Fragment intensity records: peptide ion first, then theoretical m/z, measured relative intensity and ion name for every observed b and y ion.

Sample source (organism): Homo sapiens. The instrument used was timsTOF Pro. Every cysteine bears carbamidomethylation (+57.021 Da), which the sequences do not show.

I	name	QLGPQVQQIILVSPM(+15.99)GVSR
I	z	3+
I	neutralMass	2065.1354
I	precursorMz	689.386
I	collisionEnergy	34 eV
m/z	Height	label
299.17	1.000	b3
331.67	0.965	y6^2
375.18	0.965	y7^2
524.28	0.609	b5
662.33	0.774	y6
749.36	0.522	y7
751.41	0.409	b7
848.43	0.530	y8
879.47	0.678	b8
961.51	0.991	y9
969.55	0.913	y18^2
992.55	0.435	b9
1074.60	0.913	y10
1218.72	0.574	b11

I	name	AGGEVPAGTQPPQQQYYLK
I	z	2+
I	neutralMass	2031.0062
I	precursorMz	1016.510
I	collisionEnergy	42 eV
m/z	Height	label
414.20	0.942	b5
423.26	0.851	y3
714.38	0.759	y5
740.36	0.828	b9
868.42	0.839	b10
970.50	1.000	y7
1067.55	0.483	y8
1164.60	0.655	y9
1292.66	0.839	y10
1318.64	0.805	b14
1618.82	0.425	y14

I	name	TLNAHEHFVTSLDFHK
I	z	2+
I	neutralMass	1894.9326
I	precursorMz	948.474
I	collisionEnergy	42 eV
m/z	Height	label
215.14	0.664	b2
537.28	0.656	b5
659.35	0.414	y5
666.32	1.000	b6
847.43	0.398	y7
946.50	0.242	y8
950.45	0.312	b8
1049.52	0.406	b9
1093.57	0.375	y9
1230.63	0.617	y10
1612.78	0.141	b14

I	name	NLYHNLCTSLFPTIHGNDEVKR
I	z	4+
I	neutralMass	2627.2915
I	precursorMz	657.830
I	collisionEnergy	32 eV
m/z	Height	label
391.20	0.216	b3
531.32	0.232	y4
534.28	0.365	y9^2
633.33	1.000	y11^2
642.30	0.325	b5
646.35	0.195	y5
706.87	0.271	y12^2
755.38	0.154	b6
763.41	0.180	y13^2
806.93	0.502	y14^2
817.42	0.229	y7
857.45	0.266	y15^2
915.41	0.193	b7
954.48	0.276	y8
1067.56	0.318	y9
1168.61	0.151	y10
1216.58	0.237	b10
1265.66	0.177	y11

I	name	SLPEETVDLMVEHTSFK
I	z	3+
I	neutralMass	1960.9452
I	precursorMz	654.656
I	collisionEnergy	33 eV
m/z	Height	label
294.18	0.765	y2
482.26	0.651	y4
546.28	0.517	y9^2
556.26	0.778	b5
619.32	1.000	y5
703.85	0.564	y12^2
748.36	0.523	y6
756.38	0.275	b7
768.37	0.873	y13^2
832.90	0.477	y14^2
847.43	0.443	y7
881.42	0.658	y15^2
978.47	0.980	y8
1091.56	0.913	y9
1206.58	0.450	y10

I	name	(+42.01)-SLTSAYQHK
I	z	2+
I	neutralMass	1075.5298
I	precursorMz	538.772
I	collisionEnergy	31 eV
m/z	Height	label
344.18	0.335	b3
412.23	0.319	y3
575.29	0.356	y4
646.33	0.782	y5
733.36	0.697	y6
834.41	1.000	y7
947.49	0.825	y8

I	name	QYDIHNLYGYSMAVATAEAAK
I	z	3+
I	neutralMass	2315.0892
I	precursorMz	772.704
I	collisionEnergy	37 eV
m/z	Height	label
289.19	0.373	y3
380.71	0.396	y8^2
386.17	0.339	b6^2
407.16	0.490	b3
418.23	0.219	y4
442.72	0.356	b7^2
481.75	0.353	y10^2
489.27	0.228	y5
524.25	0.322	b8^2
552.76	0.373	b9^2
590.31	0.111	y6
634.29	0.302	b10^2
635.31	0.177	y13^2
657.30	0.325	b5
661.35	1.000	y7
677.81	0.333	b11^2
743.33	0.234	b12^2
760.42	0.504	y8
771.34	0.117	b6
773.38	0.231	y15^2
828.38	0.430	b14^2
830.41	0.202	y16^2
831.46	0.402	y9
884.43	0.199	b7
898.94	0.259	y17^2
962.50	0.430	y10
1012.99	0.145	y19^2
1047.49	0.125	b8
1049.53	0.242	y11
1104.51	0.031	b9
1267.57	0.273	b10
1269.61	0.234	y13
1354.61	0.162	b11
1432.68	0.137	y14
1485.65	0.225	b12

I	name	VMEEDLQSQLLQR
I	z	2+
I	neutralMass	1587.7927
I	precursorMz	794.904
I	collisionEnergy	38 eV
m/z	Height	label
416.26	0.600	y3
604.23	0.786	b5
744.44	1.000	y6
845.37	0.642	b7
872.49	0.359	y7
985.58	0.303	y8
1100.61	0.662	y9
1173.55	0.352	b10
1229.65	0.324	y10
1286.63	0.269	b11
1358.69	0.365	y11

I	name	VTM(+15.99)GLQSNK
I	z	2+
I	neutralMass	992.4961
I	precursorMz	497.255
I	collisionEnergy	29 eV
m/z	Height	label
261.16	0.229	y2
405.18	0.322	b4
518.26	0.317	b5
646.32	0.298	b6
646.35	0.303	y6
793.39	1.000	y7